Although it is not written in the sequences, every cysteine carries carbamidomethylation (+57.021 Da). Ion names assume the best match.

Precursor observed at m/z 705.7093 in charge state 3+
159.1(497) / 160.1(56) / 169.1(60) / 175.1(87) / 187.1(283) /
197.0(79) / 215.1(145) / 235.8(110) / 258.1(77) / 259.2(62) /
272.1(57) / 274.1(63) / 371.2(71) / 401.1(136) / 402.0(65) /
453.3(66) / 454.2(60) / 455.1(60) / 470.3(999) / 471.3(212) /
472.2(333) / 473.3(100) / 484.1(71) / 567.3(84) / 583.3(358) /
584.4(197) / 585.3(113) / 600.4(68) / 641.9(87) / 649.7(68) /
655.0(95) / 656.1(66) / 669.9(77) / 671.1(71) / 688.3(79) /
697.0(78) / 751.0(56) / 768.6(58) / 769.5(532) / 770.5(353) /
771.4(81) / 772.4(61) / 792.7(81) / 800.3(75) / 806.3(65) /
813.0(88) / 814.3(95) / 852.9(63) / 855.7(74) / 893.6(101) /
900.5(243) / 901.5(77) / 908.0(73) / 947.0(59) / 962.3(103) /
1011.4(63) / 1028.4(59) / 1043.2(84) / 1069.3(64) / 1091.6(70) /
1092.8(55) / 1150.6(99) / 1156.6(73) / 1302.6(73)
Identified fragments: 159.1 is imm. W, 175.1 is y1, 187.1 is a2 or y3++, 197.0 is b2-H2O, 215.1 is b2, 235.8 is y4++, 274.1 is y2, 401.1 is b3, 453.3 is y4-NH3, 470.3 is y4, 471.3 is y4 M+1, 472.2 is b4, 473.3 is b4 M+1, 567.3 is b5-H2O, 583.3 is y5, 769.5 is y6, 813.0 is y14-H2O++, 900.5 is y7, 901.5 is y7 M+1, 1011.4 is y8-NH3, 1028.4 is y8
Proposed peptide: TLWAILDGTDQMWLPVVR picked at isotope +1 [highly likely, 90%]
Calculated mass: 2113.1030 Da
Precursor neutral mass: 2114.106 Da (M+1 peak)

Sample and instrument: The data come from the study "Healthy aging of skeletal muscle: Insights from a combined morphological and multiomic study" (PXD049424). The biological material was derived from Homo sapiens. The sample: material: skeletal muscle biopsy; clinical group: healthy (no neuromuscular disorder); extract: whole tissue protein lysate, tryptic digest. The peptides result from digestion with trypsin. Instrument and fragmentation method: Orbitrap Fusion Lumos, HCD. MS2 resolution: low (0.5 m/z tolerance).